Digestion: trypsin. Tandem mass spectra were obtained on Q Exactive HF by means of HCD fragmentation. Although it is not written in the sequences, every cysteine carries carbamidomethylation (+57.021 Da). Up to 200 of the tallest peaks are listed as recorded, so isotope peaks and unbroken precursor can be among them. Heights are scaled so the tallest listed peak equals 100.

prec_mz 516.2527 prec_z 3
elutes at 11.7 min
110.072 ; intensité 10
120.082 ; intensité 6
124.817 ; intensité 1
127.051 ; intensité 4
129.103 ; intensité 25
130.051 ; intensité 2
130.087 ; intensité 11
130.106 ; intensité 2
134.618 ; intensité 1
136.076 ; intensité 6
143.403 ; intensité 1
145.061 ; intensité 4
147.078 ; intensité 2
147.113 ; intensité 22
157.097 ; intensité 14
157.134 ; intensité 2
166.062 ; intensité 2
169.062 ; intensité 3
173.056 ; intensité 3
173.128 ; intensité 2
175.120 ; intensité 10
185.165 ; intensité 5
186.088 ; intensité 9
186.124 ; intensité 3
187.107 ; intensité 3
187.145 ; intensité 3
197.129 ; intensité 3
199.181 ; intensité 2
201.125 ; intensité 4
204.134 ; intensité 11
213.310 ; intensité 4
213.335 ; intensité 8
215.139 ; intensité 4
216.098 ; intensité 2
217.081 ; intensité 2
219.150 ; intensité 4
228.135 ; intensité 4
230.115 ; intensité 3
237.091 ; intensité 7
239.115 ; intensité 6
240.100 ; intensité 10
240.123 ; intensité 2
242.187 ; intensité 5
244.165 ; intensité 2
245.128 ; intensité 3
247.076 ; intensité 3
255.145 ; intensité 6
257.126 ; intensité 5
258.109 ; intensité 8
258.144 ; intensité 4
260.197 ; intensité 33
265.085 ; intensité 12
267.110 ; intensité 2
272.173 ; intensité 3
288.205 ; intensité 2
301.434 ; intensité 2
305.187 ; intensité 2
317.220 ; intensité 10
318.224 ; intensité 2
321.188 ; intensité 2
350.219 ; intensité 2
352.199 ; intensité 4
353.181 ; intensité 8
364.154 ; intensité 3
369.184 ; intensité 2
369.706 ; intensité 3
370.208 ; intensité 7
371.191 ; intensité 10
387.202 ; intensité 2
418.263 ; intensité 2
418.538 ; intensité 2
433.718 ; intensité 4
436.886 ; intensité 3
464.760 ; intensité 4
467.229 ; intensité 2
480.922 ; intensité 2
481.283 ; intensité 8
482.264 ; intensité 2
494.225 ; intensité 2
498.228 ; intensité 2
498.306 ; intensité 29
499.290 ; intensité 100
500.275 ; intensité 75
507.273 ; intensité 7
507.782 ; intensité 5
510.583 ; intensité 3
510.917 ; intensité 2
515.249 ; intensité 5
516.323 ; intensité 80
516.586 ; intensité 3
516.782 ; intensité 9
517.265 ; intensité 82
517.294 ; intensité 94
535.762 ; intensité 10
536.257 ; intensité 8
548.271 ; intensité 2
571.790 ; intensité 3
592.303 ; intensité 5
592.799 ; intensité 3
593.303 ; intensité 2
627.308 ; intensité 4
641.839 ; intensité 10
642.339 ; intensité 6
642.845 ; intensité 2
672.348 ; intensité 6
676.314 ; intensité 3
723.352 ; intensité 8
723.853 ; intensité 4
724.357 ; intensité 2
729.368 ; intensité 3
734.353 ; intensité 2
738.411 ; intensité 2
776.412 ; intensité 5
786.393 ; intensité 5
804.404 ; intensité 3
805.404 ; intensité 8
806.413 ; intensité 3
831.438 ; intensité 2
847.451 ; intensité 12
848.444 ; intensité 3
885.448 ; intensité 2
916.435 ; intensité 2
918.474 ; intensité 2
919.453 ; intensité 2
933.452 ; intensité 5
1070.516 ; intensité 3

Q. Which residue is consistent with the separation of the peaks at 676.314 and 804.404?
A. Taking the difference yields 128.090, in agreement with lysine (K), residue mass 128.095.

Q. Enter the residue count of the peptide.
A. 13 residues long.

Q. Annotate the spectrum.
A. [(110.072, "imm(H)"), (129.103, "y_1-H2O"), (130.087, "y_1-NH3"), (130.106, "y_1-H2O isotope"), (147.113, "y_1"), (186.124, "y_2-H2O"), (187.107, "y_2-NH3"), (204.134, "y_2"), (237.091, "a_2"), (247.076, "b_2-H2O"), (265.085, "b_2"), (317.220, "y_3"), (318.224, "y_3 isotope"), (350.219, "internal VIH"), (364.154, "b_3"), (467.229, "y_8 2+"), (510.583, "precursor-NH3 3+"), (510.917, "precursor-NH3 3+ isotope"), (535.762, "y_9 2+"), (592.303, "y_10 2+"), (592.799, "y_10 2+ isotope"), (593.303, "y_10 2+ 2nd isotope"), (641.839, "y_11 2+"), (642.339, "y_11 2+ isotope"), (642.845, "y_11 2+ 2nd isotope"), (676.314, "y_6"), (723.352, "y_12 2+"), (723.853, "y_12 2+ isotope"), (724.357, "y_12 2+ 2nd isotope"), (786.393, "y_7-H2O"), (804.404, "y_7"), (916.435, "y_8-NH3"), (933.452, "y_8"), (1070.516, "y_9")]

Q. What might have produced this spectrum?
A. TM[Dioxidation]VIHEKEDDLGK
Certainty: 90%
Lower-ranked matches: none found

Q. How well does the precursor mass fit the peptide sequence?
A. Computed m/z 516.2521, giving +1.2 ppm error.

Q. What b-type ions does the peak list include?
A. b2 and b3.

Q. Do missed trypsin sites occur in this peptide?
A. Number missed: 1, directly after K7.

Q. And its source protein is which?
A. Superoxide dismutase [Cu-Zn] (sod1, O73872), residues 117 to 129.